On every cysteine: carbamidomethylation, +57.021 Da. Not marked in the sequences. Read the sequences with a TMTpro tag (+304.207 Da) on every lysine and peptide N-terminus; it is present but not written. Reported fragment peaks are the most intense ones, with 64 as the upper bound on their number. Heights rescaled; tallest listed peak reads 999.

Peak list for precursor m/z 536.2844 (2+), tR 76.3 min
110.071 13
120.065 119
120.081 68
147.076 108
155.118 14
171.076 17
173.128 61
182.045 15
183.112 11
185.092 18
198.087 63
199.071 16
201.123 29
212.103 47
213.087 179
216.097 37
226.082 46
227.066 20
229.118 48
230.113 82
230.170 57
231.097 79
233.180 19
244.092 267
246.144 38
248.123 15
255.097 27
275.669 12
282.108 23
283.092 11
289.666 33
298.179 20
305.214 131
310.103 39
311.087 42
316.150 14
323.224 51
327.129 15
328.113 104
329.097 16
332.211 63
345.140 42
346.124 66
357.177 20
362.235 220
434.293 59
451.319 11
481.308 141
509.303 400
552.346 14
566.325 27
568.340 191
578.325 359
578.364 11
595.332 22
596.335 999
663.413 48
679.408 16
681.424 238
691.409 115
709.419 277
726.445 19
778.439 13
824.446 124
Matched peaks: {"y1 +T": 120.065, "y2 +Q": 248.123, "b1 +G": 362.235, "b2 +F": 509.303, "b3 +S": 596.335, "b4 +L": 709.419, "b5 +D": 824.446, "y2-18": 230.113, "y2-17": 231.097, "y3-18": 345.140, "y3-17": 346.124, "b3-18": 578.325, "b4-18": 691.409, "a2": 481.308, "a3": 568.340, "a4": 681.424, "internal-SL-28": 173.128, "internal-SL-18": 183.112, "internal-SL": 201.123, "internal-DQ-28": 216.097, "internal-LD": 229.118, "internal-DQ": 244.092, "internal-SLD": 316.150, "internal-LDQ": 357.177, "F immonium": 120.081, "tag ion": 305.214}
Call: GFSLDQT, probability 99%
Mods: only the fixed ones
Bonds covered: 6 of 6
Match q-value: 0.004
Protein match: Fibrillin-1 (FBN1, P35555)
Taxon: Homo sapiens
Precursor neutral mass: 1070.554 Da
Cleavage: one end was not made by the enzyme

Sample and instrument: Sample origin: Homo sapiens. Enzyme: trypsin. Spectra were recorded on Orbitrap Exploris 480 using HCD fragmentation.